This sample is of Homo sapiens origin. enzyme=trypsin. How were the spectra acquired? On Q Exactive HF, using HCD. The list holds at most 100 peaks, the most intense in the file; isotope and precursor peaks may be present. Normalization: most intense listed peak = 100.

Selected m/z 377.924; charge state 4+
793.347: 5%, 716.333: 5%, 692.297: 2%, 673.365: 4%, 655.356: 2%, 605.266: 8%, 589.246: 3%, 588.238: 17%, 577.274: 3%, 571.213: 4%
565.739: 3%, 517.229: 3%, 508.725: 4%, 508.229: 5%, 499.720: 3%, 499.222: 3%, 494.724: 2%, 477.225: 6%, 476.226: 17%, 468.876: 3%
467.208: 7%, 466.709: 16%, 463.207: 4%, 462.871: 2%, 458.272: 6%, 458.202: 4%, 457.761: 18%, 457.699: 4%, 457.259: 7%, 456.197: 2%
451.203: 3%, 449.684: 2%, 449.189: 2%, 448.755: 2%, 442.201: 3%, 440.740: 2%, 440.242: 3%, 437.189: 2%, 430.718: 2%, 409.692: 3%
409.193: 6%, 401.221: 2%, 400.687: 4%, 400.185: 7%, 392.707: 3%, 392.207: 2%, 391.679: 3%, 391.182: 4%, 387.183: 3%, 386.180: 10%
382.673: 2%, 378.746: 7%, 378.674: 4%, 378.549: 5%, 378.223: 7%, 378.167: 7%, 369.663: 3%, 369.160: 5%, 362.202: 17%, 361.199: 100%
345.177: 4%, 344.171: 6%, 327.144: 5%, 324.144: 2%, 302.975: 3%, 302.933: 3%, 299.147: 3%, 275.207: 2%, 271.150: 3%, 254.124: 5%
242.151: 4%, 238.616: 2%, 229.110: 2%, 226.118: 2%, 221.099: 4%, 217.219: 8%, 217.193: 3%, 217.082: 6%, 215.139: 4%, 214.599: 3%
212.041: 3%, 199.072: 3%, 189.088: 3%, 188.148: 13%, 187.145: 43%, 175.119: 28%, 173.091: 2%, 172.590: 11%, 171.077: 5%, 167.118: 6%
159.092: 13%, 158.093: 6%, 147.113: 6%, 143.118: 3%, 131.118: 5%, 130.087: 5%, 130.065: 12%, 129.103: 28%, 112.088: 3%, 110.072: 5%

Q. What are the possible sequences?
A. NRDSDKTDTDWR
Estimated probability: 0.99

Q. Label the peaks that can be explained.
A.
| m/z | ion |
|---|---|
| 112.09 | R-NH3 immonium |
| 158.09 | y1-NH3 |
| 159.09 | W immonium |
| 172.59 | y2-NH3^2 |
| 173.09 | y2-NH3^2 13C |
| 175.12 | y1 |
| 189.09 | int(TD-CO) |
| 199.07 | int(TD-H2O) |
| 217.08 | int(TD) |
| 238.62 | y3^2 |
| 254.12 | b2-NH3 |
| 271.15 | b2 |
| 344.17 | y2-NH3 |
| 345.18 | int(DKT) |
| 361.20 | y2 |
| 362.20 | y2 13C |
| 386.18 | b3 |
| 387.18 | b3 13C |
| 400.19 | b7-H2O^2 |
| 400.69 | b7-H2O^2 13C |
| 409.19 | b7^2 |
| 409.69 | b7^2 13C |
| 457.70 | b8-H2O^2 |
| 458.20 | b8-H2O^2 13C |
| 466.71 | b8^2 |
| 467.21 | b8^2 13C |
| 476.23 | y3 |
| 477.23 | y3 13C |
| 508.23 | b9-H2O^2 |
| 517.23 | b9^2 |
| 565.74 | b10-H2O^2 |
| 571.21 | b5-NH3 |
| 577.27 | y4 |
| 588.24 | b5 |
| 589.25 | b5 13C |
| 692.30 | y5 |
| 716.33 | b6 |
| 793.35 | y6 |

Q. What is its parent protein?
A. Eukaryotic translation initiation factor 4B (EIF4B, P23588), residues 189 to 200.